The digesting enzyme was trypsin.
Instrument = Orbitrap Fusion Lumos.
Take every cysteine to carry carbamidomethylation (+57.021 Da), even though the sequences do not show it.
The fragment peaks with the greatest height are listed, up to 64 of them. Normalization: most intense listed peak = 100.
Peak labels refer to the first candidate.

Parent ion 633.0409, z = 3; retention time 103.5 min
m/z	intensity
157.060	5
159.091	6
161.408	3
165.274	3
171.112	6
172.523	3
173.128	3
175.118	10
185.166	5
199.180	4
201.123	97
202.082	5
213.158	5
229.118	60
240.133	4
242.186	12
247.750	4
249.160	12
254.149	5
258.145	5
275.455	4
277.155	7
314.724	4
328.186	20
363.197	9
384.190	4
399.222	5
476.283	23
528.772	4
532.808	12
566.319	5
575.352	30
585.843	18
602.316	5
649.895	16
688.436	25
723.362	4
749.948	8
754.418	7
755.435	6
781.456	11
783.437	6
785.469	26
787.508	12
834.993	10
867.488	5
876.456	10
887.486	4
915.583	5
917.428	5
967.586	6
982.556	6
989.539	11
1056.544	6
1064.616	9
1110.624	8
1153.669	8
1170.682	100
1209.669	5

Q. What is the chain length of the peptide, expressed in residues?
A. Length: 18 residues.

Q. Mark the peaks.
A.
m/z 175.12: y1
m/z 363.20: y3
m/z 476.28: y4
m/z 575.35: y5
m/z 688.44: y6
m/z 787.51: y7
m/z 1170.68: y11
m/z 585.84: y11^2
m/z 649.90: y12^2
m/z 749.95: y14^2
m/z 785.47: y15^2
m/z 834.99: y16^2
m/z 229.12: b2
m/z 328.19: b3
m/z 399.22: b4
m/z 982.56: b10
m/z 1110.62: b11
m/z 1209.67: b12
m/z 1153.67: y11-NH3
m/z 201.12: a2
m/z 171.11: int(VA)
m/z 185.17: int(LV-CO)
m/z 213.16: int(LV)
m/z 240.13: int(VAS-H2O)
m/z 242.19: int(LK)
m/z 258.15: int(VAS)
m/z 384.19: int(PGTQ)

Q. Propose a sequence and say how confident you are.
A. DLVASLKPGTQVIVLSTR
Probability: 0.99

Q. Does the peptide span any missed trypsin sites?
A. No missed cleavages.

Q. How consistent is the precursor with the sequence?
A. The error is -1.9 ppm relative to the theoretical m/z of 633.0421.

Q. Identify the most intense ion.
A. The ion y11 accounts for m/z 1170.682: the last 11 residues (PGTQVIVLSTR), charge 1+.

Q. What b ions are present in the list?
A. b2, b3, b4, b10, b11 and b12.